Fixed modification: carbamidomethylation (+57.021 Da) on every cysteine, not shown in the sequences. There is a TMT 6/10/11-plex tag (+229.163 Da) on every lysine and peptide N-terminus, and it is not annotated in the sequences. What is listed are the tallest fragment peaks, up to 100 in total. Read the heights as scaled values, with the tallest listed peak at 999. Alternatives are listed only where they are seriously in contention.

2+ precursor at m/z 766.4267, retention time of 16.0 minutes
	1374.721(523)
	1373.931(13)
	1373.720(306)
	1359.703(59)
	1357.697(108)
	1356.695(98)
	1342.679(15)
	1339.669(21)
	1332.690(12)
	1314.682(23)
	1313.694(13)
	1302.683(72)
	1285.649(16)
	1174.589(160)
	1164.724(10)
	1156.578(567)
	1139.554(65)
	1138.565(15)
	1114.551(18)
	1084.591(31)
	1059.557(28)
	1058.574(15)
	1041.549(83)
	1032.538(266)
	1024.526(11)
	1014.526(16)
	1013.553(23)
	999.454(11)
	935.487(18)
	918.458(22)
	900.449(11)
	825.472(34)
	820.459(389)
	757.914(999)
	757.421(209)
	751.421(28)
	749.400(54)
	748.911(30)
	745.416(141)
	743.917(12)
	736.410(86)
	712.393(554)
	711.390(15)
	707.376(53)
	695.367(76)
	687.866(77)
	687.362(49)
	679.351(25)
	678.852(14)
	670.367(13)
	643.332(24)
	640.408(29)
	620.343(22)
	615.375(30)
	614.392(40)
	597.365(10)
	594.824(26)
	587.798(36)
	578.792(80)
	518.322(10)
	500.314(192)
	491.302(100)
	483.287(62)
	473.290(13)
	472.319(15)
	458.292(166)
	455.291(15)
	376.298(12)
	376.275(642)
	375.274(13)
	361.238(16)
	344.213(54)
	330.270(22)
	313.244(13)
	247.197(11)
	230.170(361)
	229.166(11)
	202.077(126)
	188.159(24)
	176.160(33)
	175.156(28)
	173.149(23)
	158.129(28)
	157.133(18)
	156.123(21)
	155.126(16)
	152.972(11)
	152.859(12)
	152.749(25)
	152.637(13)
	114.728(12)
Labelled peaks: y1 at 376.275, y2 at 491.302, y3 at 620.343, y4 at 707.376, y5 at 820.459, y6 at 935.487, y7 at 1032.538, y8 2+ at 594.824, b1 at 344.213, b2 at 500.314, b3 at 597.365, b4 at 712.393, b5 at 825.472, b7 at 1041.549, b8 at 1156.578, b8 2+ at 578.792, y2-H2O at 473.290, y6-NH3 at 918.458, y7-H2O at 1014.526, b2-NH3 at 483.287, b4-NH3 at 695.367, b7-NH3 at 1024.526, b8-H2O at 1138.565, b8-NH3 at 1139.554, a2 at 472.319, a7 at 1013.553, prec-H2O 2+ at 757.421, prec-NH3 2+ at 757.914, cleaved tag at 230.170
Interpretation: NRPDLSEDK 0.99
Formula: C59[13C]8H112N16[15N]2O22; Share of listed intensity explained: 63%; Cleavages seen: 8 of 8; Neutral mass: 1530.839 Da; Order taken from the database: none

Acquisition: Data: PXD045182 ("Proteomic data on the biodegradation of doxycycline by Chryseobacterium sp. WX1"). Source species: Chryseobacterium sp. P567. The sample: strain: WX1; material: cells; time: 24 h; medium: doxycycline degradation medium. Proteins were cut into peptides with trypsin. Setup: Orbitrap Exploris 480, HCD.